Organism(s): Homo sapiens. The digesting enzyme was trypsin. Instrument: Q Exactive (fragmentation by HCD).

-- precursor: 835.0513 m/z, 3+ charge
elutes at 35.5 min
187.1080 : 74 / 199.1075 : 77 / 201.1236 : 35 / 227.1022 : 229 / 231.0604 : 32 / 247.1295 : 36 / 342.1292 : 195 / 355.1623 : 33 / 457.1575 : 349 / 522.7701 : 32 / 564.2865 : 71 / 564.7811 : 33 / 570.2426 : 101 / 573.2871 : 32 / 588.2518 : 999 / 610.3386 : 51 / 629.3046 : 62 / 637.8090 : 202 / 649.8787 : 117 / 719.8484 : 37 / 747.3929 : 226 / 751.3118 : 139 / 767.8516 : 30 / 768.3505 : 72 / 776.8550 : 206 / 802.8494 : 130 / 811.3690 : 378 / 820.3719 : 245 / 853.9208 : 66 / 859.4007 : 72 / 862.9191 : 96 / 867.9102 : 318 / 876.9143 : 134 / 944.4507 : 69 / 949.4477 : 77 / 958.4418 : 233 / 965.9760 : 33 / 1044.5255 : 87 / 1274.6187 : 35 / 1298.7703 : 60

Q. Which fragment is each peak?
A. 247.1295 is y2, 588.2518 is y5, 751.3118 is y6, 610.3386 is b5, 747.3929 is b6, 1044.5255 is b9, 522.7701 is b9²⁺, 573.2871 is b10²⁺, 1274.6187 is b11, 637.8090 is b11²⁺, 776.8550 is b13²⁺, 820.3719 is b14²⁺, 876.9143 is b15²⁺, 958.4418 is b16²⁺, 570.2426 is y5-H2O, 564.2865 is b10-H2O²⁺, 564.7811 is b10-NH3²⁺, 629.3046 is b11-NH3²⁺, 767.8516 is b13-H2O²⁺, 768.3505 is b13-NH3²⁺, 811.3690 is b14-H2O²⁺, 867.9102 is b15-H2O²⁺, 949.4477 is b16-H2O²⁺, 199.1075 is int(PE-CO), 201.1236 is int(SL), 227.1022 is int(PE), 231.0604 is int(DD), 342.1292 is int(PED), 457.1575 is int(PEDD)

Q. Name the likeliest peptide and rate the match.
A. QVRPEHPAETEYDSLYPEDDL 99%

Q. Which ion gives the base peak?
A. m/z 588.2518 is labelled y5, which refers to the last 5 residues (PEDDL), charge 1+.

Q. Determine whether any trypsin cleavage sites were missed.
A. Missed sites: 0.

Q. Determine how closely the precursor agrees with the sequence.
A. The calculated m/z equals 835.0468; accordingly, the error equals +5.3 ppm.